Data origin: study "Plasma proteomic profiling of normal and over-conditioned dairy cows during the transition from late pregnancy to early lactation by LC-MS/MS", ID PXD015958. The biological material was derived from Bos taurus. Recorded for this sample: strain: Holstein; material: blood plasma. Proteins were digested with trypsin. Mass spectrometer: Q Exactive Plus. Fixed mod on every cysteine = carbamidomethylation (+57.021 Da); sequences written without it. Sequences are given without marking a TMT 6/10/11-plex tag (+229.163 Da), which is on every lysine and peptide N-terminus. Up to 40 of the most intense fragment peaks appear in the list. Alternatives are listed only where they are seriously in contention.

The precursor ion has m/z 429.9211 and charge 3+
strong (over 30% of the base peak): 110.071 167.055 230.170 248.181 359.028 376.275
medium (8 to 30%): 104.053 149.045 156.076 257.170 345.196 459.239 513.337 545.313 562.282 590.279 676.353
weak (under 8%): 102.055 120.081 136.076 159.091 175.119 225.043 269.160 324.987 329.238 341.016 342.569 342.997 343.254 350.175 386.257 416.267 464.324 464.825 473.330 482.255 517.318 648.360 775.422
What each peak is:
* 110.071 = immonium H
* 230.170 = cleaved tag
* 376.275 = y1
* 545.313 = b3
* 257.170 = y2++
* 513.337 = y2
* 676.353 = b4
* 104.053 = immonium M
* 517.318 = a3
* 329.238 = b1
* 416.267 = b2
* 775.422 = b5
* 648.360 = a4
* 102.055 = immonium E
Ranking:
* VSEMVHK - 99%
Matched intensity: 49%
Bond coverage: 6 of 6
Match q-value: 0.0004
Protein match: Plasma serine protease inhibitor (SERPINA5, Q9N2I2)
Organism: Bos taurus